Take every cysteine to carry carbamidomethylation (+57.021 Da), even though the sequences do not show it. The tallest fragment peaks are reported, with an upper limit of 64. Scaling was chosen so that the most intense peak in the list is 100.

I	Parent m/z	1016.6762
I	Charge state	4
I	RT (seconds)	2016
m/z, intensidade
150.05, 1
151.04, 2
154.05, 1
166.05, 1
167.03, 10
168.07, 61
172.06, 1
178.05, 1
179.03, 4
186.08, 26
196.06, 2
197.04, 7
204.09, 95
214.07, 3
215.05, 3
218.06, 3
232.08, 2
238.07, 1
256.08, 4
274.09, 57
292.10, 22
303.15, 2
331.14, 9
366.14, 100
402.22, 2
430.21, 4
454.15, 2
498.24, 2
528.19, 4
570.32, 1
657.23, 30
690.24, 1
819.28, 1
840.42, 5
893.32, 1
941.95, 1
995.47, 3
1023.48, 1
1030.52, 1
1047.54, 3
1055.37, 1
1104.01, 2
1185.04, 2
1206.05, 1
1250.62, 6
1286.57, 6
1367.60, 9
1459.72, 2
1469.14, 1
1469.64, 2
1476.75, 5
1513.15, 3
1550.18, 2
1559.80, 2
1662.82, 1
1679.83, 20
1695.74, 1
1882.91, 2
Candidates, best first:
1) CGLVPVLAENYNK with an N-glycan of about 2587 Da, composition not settled | highly likely, 90%
Interpreted peaks: 168.07 [HexNAc-2H2O oxonium], 186.08 [HexNAc-H2O oxonium], 204.09 [HexNAc oxonium], 218.06 [b2], 274.09 [NeuAc-H2O oxonium], 292.10 [NeuAc oxonium], 303.15 [a3], 331.14 [b3], 366.14 [HexHexNAc oxonium], 402.22 [a4], 430.21 [b4], 528.19 [Hex2HexNAc oxonium], 657.23 [HexHexNAcNeuAc oxonium], 840.42 [Y1++], 941.95 [Y2++], 1030.52 [y9-NH3], 1047.54 [y9], 1104.01 [Y4++], 1185.04 [Y5++], 1476.75 [Y0], 1679.83 [Y1], 1882.91 [Y2]

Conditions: Proteins were digested with trypsin. Peptide fragmentation: HCD.